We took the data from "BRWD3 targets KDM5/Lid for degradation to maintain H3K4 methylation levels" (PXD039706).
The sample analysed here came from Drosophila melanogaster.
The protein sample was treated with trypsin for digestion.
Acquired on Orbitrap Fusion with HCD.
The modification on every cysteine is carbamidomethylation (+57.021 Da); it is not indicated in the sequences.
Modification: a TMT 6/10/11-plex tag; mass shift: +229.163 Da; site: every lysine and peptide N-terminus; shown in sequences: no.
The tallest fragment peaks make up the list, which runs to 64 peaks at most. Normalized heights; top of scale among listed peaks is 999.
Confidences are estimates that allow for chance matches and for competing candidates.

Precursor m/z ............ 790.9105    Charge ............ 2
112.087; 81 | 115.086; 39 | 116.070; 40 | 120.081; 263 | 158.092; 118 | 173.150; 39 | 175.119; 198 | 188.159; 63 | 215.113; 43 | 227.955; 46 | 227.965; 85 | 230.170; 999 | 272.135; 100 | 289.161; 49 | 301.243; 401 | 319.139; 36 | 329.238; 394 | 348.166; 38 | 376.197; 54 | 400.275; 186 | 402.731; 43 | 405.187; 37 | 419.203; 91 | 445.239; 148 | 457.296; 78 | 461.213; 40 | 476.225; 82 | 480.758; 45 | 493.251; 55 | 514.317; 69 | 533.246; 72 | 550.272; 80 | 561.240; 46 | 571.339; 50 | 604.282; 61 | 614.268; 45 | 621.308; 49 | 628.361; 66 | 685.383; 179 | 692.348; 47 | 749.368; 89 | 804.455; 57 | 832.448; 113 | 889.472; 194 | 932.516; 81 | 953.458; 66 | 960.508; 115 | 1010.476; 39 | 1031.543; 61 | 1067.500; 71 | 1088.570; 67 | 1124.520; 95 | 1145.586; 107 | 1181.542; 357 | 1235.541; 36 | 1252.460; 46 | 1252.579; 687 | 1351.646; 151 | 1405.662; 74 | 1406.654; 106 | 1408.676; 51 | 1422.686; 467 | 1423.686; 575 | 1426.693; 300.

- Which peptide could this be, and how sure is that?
  VAGGGGGFGAAGGFGGR
Confidence: secure
Alternative assignments: nothing close

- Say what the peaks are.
    175.12 y1 +R
  289.16 y3 +GG
  493.25 y5 +GF
  550.27 y6 +G
  621.31 y7 +A
  692.35 y8 +A
  749.37 y9 +G
  953.46 y11 +GF
  1010.48 y12 +G
  1067.50 y13 +G
  1124.52 y14 +G
  1181.54 y15 +G
  1252.58 y16 +A
  329.24 b1 +V
  400.28 b2 +A
  457.30 b3 +G
  514.32 b4 +G
  571.34 b5 +G
  628.36 b6 +G
  685.38 b7 +G
  832.45 b8 +F
  889.47 b9 +G
  960.51 b10 +A
  1031.54 b11 +A
  1088.57 b12 +G
  1145.59 b13 +G
  158.09 y1-NH3
  215.11 y2-NH3
  272.14 y3-NH3
  419.20 y4-NH3
  476.23 y5-NH3
  533.25 y6-NH3
  604.28 y7-NH3
  301.24 a1
  804.46 a8
  932.52 a10
  319.14 int. GGGF
  112.09 imm. R-NH3
  120.08 imm. F
  230.17 intact tag